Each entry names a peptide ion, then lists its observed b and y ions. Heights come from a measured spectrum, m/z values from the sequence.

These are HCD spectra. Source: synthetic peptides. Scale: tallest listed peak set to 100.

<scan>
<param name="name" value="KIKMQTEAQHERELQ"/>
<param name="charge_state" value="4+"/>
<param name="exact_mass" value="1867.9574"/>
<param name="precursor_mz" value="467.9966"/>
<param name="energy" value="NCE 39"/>
<mz_values>147.076 242.186 389.203 406.206 465.758 470.236 505.754 545.304 570.276 620.799 674.347 684.829 750.349 811.406 814.396 1010.501 1240.592</mz_values>
<intensity_values>100 18 3 16 3 3 5 18 3 11 29 5 8 24 5 5 5</intensity_values>
<annotation>"y1" "b2" "y3" "y6++" "b8++" "y7++" "y8++" "y4" "y9++" "y10++" "y5" "y11++" "y12++" "y6" "y13++" "y8" "y10"</annotation>
</scan>

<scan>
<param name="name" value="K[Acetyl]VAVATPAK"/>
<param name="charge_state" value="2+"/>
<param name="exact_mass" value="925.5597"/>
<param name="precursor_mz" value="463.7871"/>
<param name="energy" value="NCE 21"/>
<mz_values>147.113 270.181 315.203 341.218 416.250 440.287 487.287 511.324 586.356 612.372 657.393 756.461 780.461</mz_values>
<intensity_values>2 39 13 16 5 6 15 2 17 3 100 8 1</intensity_values>
<annotation>"y1" "b2" "y3" "b3" "y4" "b4" "y5" "b5" "y6" "b6" "y7" "y8" "b8"</annotation>
</scan>

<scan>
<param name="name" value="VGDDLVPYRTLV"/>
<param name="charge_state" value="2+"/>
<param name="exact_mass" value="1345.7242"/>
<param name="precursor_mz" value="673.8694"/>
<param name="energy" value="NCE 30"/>
<mz_values>118.086 157.097 231.170 272.124 374.721 387.151 424.255 500.235 599.304 651.382 748.435 847.504 960.588 1075.615 1190.642 1247.663</mz_values>
<intensity_values>2 2 2 4 2 9 2 20 5 3 100 19 4 2 2 4</intensity_values>
<annotation>"y1" "b2" "y2" "b3" "y6++" "b4" "y7++" "b5" "b6" "y5" "y6" "y7" "y8" "y9" "y10" "y11"</annotation>
</scan>

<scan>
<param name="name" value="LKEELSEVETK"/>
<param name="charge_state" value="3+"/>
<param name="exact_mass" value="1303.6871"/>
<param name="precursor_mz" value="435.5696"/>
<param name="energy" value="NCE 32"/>
<mz_values>147.113 238.639 242.186 248.160 250.639 307.181 346.677 350.697 371.229 377.203 476.271 500.271 529.274 596.309 605.314 613.356 692.346 700.388 805.430 829.430 934.473 1063.515</mz_values>
<intensity_values>27 6 14 100 2 2 2 4 10 32 72 30 2 8 39 9 48 5 3 5 2 2</intensity_values>
<annotation>"y1" "y4++" "b2" "y2" "b4++" "b5++" "y6++" "b6++" "b3" "y3" "y4" "b4" "b9++" "y10++" "y5" "b5" "y6" "b6" "y7" "b7" "y8" "y9"</annotation>
</scan>

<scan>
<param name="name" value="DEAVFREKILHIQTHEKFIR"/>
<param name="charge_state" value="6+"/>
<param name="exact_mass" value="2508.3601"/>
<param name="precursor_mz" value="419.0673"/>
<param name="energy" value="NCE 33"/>
<mz_values>175.119 218.139 245.077 282.187 288.203 316.114 346.708 391.224 415.238 435.271 436.911 465.761 474.605 512.300 529.791 563.366 586.333 654.862 692.409 699.069 711.404 829.468 930.516 1058.574</mz_values>
<intensity_values>77 5 30 7 51 3 6 10 33 100 58 26 14 38 22 61 62 45 48 5 12 14 15 11</intensity_values>
<annotation>"y1" "y3++" "b2" "y4++" "y2" "b3" "y5++" "y9+++" "y6++" "y3" "y10+++" "y7++" "y11+++" "y12+++" "y8++" "y4" "y9++" "y10++" "y5" "y16+++" "y11++" "y6" "y7" "y8"</annotation>
</scan>

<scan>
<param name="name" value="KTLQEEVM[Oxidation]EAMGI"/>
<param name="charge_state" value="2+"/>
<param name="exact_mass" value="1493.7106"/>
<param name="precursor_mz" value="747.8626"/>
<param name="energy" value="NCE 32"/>
<mz_values>132.102 189.123 230.150 320.164 343.234 365.193 391.201 414.727 471.293 488.244 520.244 552.766 588.284 600.335 653.805 667.279 729.378 828.446 975.482 1104.524 1175.561 1306.602 1363.623</mz_values>
<intensity_values>23 84 6 63 11 5 5 15 20 81 2 100 27 21 3 3 34 92 35 37 69 11 6</intensity_values>
<annotation>"y1" "y2" "b2" "y3" "b3" "b6++" "y4" "b7++" "b4" "b8++" "y5" "b9++" "b10++" "b5" "b11++" "y6" "b6" "b7" "b8" "b9" "b10" "b11" "b12"</annotation>
</scan>

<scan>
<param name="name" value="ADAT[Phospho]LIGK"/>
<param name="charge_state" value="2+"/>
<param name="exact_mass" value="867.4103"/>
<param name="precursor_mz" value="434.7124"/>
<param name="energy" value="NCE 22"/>
<mz_values>147.113 187.071 204.134 258.108 317.218 341.680 399.194 430.302 439.122 552.207 611.316 665.291 682.354 722.312 797.380</mz_values>
<intensity_values>9 83 65 13 28 13 20 20 3 10 20 5 100 1 66</intensity_values>
<annotation>"y1" "b2" "y2" "b3" "y3" "y6++" "y7++" "y4" "b4" "b5" "y5" "b6" "y6" "b7" "y7"</annotation>
</scan>

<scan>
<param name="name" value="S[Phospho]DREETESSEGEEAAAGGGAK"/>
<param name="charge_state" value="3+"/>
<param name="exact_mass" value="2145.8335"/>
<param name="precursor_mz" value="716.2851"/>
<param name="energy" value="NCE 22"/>
<mz_values>147.113 332.193 366.188 389.214 459.220 460.251 464.158 523.741 531.289 602.326 610.773 615.712 644.222 697.219 708.744 731.368 773.265 798.267 808.783 844.302 860.411 879.821 917.432 927.309 1014.341 1046.475 1101.373 1230.416</mz_values>
<intensity_values>13 12 12 58 12 68 12 16 94 100 9 18 26 11 43 91 43 9 53 44 33 11 90 33 15 15 17 27</intensity_values>
<annotation>"y1" "y4" "y9++" "y5" "y11++" "y6" "b7++" "y12++" "y7" "y8" "y14++" "b10++" "b11++" "b5" "b12++" "y9" "b13++" "b6" "b14++" "b15++" "y10" "b16++" "y11" "b7" "b8" "y12" "b9" "b10"</annotation>
</scan>

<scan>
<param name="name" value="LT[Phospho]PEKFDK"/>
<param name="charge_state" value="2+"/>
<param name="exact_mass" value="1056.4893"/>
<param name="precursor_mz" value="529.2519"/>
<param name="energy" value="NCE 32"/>
<mz_values>147.113 262.140 295.105 382.203 409.208 472.710 537.303 666.346 763.398 796.364 911.391</mz_values>
<intensity_values>17 7 28 34 12 2 16 10 100 1 1</intensity_values>
<annotation>"y1" "y2" "b2" "y6++" "y3" "y7++" "y4" "y5" "y6" "b6" "b7"</annotation>
</scan>

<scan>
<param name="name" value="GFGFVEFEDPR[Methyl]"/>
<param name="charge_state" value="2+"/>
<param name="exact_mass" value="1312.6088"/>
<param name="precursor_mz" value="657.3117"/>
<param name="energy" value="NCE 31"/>
<mz_values>189.135 205.097 262.119 286.187 401.214 409.187 508.255 530.257 677.325 806.368 905.436 1052.505 1109.526</mz_values>
<intensity_values>3 12 17 100 1 6 2 3 12 25 21 2 7</intensity_values>
<annotation>"y1" "b2" "b3" "y2" "y3" "b4" "b5" "y4" "y5" "y6" "y7" "y8" "y9"</annotation>
</scan>

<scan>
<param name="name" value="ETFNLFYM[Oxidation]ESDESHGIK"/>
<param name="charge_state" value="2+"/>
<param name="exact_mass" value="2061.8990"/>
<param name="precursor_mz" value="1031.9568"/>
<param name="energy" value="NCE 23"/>
<mz_values>147.113 317.218 454.277 492.209 541.309 605.293 670.352 752.361 843.377 872.411 916.912 1001.453 1148.489 1311.552 1393.562 1458.621</mz_values>
<intensity_values>10 25 12 14 14 64 14 32 38 31 30 42 59 100 11 45</intensity_values>
<annotation>"y1" "y3" "y4" "b4" "y5" "b5" "y6" "b6" "y14++" "y8" "y15++" "y9" "y10" "y11" "b11" "y12"</annotation>
</scan>

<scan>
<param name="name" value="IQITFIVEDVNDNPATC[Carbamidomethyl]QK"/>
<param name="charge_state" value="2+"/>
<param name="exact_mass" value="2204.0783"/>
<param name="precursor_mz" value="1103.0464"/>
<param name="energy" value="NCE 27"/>
<mz_values>242.150 355.234 435.202 456.282 536.250 603.350 704.340 716.434 815.503 818.383 933.409 1047.452 1059.572 1146.521 1261.548 1390.590 1489.659 1602.743 1749.811 1850.859</mz_values>
<intensity_values>56 27 23 13 23 37 52 24 16 27 21 42 6 26 47 90 100 47 23 18</intensity_values>
<annotation>"b2" "b3" "y3" "b4" "y4" "b5" "y6" "b6" "b7" "y7" "y8" "y9" "b9" "y10" "y11" "y12" "y13" "y14" "y15" "y16"</annotation>
</scan>

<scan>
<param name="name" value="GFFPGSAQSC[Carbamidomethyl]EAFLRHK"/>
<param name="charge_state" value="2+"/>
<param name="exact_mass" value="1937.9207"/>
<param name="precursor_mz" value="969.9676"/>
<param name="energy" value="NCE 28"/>
<mz_values>205.097 284.172 352.166 440.273 553.357 700.425 771.462 794.388 867.923 896.915 1060.536 1147.568 1275.626 1346.663 1587.770</mz_values>
<intensity_values>6 6 6 7 2 5 6 100 22 2 2 9 7 3 6</intensity_values>
<annotation>"b2" "y2" "b3" "y3" "y4" "y5" "y6" "y14++" "y15++" "b16++" "y8" "y9" "y10" "y11" "y14"</annotation>
</scan>